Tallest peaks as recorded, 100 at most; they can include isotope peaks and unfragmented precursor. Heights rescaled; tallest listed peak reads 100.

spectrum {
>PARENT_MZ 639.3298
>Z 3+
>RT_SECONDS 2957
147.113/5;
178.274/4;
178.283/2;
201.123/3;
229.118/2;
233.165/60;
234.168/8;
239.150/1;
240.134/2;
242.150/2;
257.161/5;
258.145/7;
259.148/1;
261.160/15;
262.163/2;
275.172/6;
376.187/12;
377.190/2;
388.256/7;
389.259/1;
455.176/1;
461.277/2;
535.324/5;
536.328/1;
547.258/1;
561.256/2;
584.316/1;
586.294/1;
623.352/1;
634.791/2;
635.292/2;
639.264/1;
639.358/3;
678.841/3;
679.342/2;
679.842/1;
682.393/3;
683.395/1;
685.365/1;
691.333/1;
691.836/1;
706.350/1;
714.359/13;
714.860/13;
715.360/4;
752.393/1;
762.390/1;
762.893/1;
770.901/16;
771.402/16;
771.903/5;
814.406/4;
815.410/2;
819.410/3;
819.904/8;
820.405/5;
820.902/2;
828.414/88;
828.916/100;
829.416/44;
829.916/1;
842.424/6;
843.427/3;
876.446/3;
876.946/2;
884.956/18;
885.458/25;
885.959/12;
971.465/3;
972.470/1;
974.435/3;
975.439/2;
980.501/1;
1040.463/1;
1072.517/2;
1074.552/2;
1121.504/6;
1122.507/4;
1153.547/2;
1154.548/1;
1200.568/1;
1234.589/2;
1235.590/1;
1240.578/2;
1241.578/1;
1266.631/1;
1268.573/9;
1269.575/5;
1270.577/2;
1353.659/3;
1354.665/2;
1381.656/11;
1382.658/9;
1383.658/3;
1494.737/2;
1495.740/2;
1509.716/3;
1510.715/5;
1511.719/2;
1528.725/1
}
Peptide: FLDIARQTEC(+57.02)FFLQK
How sure: very strong, 99%
PTMs: carbamidomethylation on C10; Elemental formula: C88H134N22O24S; Calculated mass: 1914.9662 Da; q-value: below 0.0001; Observed mass: 1914.968 Da; Order not fixed by the main ion series: none
Assignments: y1 at 147.11, int(LD-CO) at 201.12, int(LD) at 229.12, a2 at 233.17, a2 13C at 234.17, int(LQ) at 242.15, y2-H2O at 257.16, y2-NH3 at 258.15, y2-NH3 13C at 259.15, b2 at 261.16, b2 13C at 262.16, y2 at 275.17, b3 at 376.19, b3 13C at 377.19, y3 at 388.26, y3 13C at 389.26, int(C(+57.02)FF) at 455.18, y4 at 535.32, y4 13C at 536.33, y10(2+) at 678.84, y10(2+) 13C at 679.34, y10(2+) 13C2 at 679.84, y5 at 682.39, y5 13C at 683.40, b11(2+) at 691.33, b11(2+) 13C at 691.84, y11(2+) at 714.36, y11(2+) 13C at 714.86, y11(2+) 13C2 at 715.36, y12-NH3(2+) at 762.39, y12-NH3(2+) 13C at 762.89, y12(2+) at 770.90, y12(2+) 13C at 771.40, y12(2+) 13C2 at 771.90, y13-H2O(2+) at 819.41, y13-NH3(2+) at 819.90, y13-NH3(2+) 13C at 820.41, y13-NH3(2+) 13C2 at 820.90, y13(2+) at 828.41, y13(2+) 13C at 828.92, y13(2+) 13C2 at 829.42, y13(2+) 13C3 at 829.92, y6 at 842.42, y6 13C at 843.43, y14(2+) at 884.96, y14(2+) 13C at 885.46, y14(2+) 13C2 at 885.96, y7 at 971.47, y7 13C at 972.47, y8 at 1072.52, b9 at 1074.55, y9 at 1200.57, b10 at 1234.59, b10 13C at 1235.59, a11 at 1353.66, a11 13C at 1354.67, b11 at 1381.66, b11 13C at 1382.66, b11 13C2 at 1383.66, b12-H2O at 1510.72, b12-H2O 13C at 1511.72, b12 at 1528.73

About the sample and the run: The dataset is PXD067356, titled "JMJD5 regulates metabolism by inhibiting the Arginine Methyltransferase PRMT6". Species in the dataset: Homo sapiens and Mus musculus. Conditions of this sample: genotype: JMJD5 wild type. Protease: trypsin. MS/MS on Orbitrap Fusion Lumos, fragmentation by HCD.